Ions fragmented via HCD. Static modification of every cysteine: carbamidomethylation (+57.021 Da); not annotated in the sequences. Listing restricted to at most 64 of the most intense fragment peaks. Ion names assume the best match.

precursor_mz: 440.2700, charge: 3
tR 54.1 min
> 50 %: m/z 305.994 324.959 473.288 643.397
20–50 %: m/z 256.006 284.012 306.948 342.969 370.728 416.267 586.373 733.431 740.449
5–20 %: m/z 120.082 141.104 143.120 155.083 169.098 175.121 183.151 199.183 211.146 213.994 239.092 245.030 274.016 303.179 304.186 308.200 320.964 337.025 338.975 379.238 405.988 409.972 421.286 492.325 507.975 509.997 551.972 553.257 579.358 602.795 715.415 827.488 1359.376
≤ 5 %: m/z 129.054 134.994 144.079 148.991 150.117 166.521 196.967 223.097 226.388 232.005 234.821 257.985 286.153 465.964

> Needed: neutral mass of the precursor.
The neutral mass is 1317.788 Da, from (m/z − 1.00728) × 3.

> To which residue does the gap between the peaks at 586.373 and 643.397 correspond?
They sit 57.024 apart, and that matches glycine (G) (residue mass 57.021).

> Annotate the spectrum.
ion	m/z
y1 +R	175.121
y2 +Q	303.179
y3 +L	416.267
y4 +G	473.288
y5 +L	586.373
y6 +G	643.397
y7 +P	740.449
y7++	370.728
y8 +S	827.488
b2 +AP	169.098
b4 +PL	379.238
b5 +L	492.325
b6 +S	579.358
b8 +PG	733.431
y2-NH3	286.153
b8-H2O	715.415
a2	141.104
PG internal	155.083
PL-CO internal	183.151
PL internal	211.146
PPL internal	308.200
PPLL internal	421.286

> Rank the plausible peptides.
APPLLSPGLGLQR
Match confidence: firm